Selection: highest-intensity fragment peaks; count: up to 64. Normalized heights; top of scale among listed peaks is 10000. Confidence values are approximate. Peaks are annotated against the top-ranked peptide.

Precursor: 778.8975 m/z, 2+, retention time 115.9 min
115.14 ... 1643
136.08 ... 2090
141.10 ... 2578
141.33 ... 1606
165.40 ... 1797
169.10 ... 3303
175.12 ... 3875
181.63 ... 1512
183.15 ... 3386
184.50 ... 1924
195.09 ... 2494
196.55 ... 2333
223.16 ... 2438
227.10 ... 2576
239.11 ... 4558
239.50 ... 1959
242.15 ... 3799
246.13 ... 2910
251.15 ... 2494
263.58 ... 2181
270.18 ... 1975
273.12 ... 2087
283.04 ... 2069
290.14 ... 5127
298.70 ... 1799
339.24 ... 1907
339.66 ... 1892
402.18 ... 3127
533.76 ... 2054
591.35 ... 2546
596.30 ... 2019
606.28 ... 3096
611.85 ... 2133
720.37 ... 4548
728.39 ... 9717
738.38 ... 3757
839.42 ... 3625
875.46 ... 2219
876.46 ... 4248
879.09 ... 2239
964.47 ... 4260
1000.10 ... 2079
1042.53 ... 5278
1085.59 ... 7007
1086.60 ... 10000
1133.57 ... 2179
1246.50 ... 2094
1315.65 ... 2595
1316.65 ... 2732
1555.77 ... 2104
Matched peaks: y1+ +R = 175.12 | y2+ +D = 290.14 | y6+ = 728.39 | y8+ +WQ = 1042.53 | y10+ +C(cam)L = 1315.65 | b2+ +LQ = 242.15 | b3+ +C(cam) = 402.18 | y2-NH3+ = 273.12 | y7-NH3+ = 839.42 | y10+ M+1 = 1316.65
Best hit: LQC(cam)LWQPIIDDR
Probability correct: 99%
Calculated monoisotopic mass: 1555.7817 Da
Precursor mass error: -0.8 ppm
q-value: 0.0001
Protein match: trypsin (LOC115578952, A0A671W1D8)
Protein positions: 156-167
Protein's organism: Sparus aurata
Further peaks fit a co-eluting peptide: HILSDATPEPALPLGVLTSENR, 3+, precursor 777.41. Ions: b2+ = 251.15 | y5+ = 606.28 | b7+ = 738.38 | y8+ = 875.46 | b9+ = 964.47 | y10+ = 1085.59

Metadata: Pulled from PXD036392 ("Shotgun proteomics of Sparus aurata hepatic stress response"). Source organism: Sparus aurata. Conditions of this sample: material: liver; trial: net handling; time: 45 days. The digest was prepared with trypsin. Measurements were performed with Q Exactive as the instrument.